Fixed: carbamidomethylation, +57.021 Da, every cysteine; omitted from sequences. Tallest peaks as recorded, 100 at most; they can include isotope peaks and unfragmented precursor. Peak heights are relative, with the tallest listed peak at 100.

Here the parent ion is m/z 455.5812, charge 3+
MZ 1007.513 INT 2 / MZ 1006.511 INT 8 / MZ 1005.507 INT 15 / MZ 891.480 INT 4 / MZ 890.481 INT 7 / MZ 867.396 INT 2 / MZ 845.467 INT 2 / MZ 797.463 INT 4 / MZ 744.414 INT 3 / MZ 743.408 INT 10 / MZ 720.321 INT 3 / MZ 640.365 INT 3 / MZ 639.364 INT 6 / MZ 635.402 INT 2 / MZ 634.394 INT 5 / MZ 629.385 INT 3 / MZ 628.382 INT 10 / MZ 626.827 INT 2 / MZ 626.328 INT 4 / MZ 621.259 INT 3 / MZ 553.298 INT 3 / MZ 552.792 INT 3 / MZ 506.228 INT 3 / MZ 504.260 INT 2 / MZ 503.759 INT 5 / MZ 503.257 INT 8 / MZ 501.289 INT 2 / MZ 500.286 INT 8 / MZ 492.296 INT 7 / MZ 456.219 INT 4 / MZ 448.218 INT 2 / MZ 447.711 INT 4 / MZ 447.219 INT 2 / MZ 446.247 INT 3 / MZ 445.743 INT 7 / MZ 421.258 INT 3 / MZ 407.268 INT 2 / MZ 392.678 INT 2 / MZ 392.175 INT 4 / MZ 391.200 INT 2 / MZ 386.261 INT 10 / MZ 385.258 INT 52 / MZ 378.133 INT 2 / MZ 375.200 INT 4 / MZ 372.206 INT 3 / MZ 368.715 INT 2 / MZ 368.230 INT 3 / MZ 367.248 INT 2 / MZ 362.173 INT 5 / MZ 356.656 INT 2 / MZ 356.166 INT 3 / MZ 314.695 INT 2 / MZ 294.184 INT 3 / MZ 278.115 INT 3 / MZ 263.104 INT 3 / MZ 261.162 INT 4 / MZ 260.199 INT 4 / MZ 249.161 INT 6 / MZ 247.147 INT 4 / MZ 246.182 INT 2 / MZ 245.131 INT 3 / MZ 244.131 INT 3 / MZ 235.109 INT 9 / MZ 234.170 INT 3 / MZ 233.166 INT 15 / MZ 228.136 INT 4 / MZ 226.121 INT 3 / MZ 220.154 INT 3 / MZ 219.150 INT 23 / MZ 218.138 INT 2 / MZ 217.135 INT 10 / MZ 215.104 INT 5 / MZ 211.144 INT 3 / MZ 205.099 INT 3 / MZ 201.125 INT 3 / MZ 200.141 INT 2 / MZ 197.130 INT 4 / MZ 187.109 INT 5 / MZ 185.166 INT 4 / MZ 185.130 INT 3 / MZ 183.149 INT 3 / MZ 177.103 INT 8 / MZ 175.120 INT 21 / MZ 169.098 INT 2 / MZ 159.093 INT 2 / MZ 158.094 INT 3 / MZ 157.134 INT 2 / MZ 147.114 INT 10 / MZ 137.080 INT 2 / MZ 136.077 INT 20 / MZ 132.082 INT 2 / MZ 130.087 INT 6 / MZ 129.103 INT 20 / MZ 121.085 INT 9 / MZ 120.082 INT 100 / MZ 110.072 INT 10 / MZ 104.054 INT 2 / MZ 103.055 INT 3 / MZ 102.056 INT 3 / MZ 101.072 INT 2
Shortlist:
  IFVDFDKDPLR (prob. 0.99)
Calculated mass: 1363.7136 Da
Precursor mass error: +6.0 ppm
Intensity explained: 65%
From protein: Bifunctional glycerol-3-phosphate/glycerone-phosphate O-acyltransferase (SCT1, A0A1D8PJ38)
Position in protein: 125-135
Organism: Candida albicans
Measured neutral mass: 1363.722 Da
Residues whose order the peaks leave open: P9-L10
Annotated peaks:
- y1, 175.120
- y3, 385.258
- y4, 500.286
- y5, 628.382
- y5(2+), 314.695
- y6, 743.408
- y6(2+), 372.206
- y7, 890.481
- y7(2+), 445.743
- y8, 1005.507
- y8(2+), 503.257
- y9(2+), 552.792
- y10(2+), 626.328
- b2, 261.162
- y1-NH3, 158.094
- y3-H2O, 367.248
- y3-NH3, 368.230
- a2, 233.166
- int(PL-CO), 183.149
- int(VD-CO), 187.109
- int(PL), 211.144
- int(VD), 215.104
- int(FV-CO), 219.150
- int(DF-CO), 235.109
- int(DK), 244.131
- int(FV), 247.147
- int(DF), 263.104
- int(FVD), 362.173
- int(DFD), 378.133
- int(FDK), 391.200
- int(DFDK), 506.228
- imm F, 120.082
- imm F iso1, 121.085
- int(FV-CO) iso1, 220.154
- a2 iso1, 234.170
- y3 iso1, 386.261
- y7(2+) iso1, 446.247
- y4 iso1, 501.289
- y8(2+) iso1, 503.759
- y8(2+) iso2, 504.260
- y9(2+) iso1, 553.298
- y10(2+) iso1, 626.827
- y5 iso1, 629.385
- y6 iso1, 744.414
- y7 iso1, 891.480
- y8 iso1, 1006.511
- y8 iso2, 1007.513

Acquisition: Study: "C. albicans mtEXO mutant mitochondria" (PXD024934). The sample under study is from Candida albicans. Experimental condition: material: isolated mitochondria; extract: FASP trypsin digest. Proteolytic enzyme: trypsin. The mass spectrometer used was LTQ Orbitrap Elite, with HCD as the fragmentation method.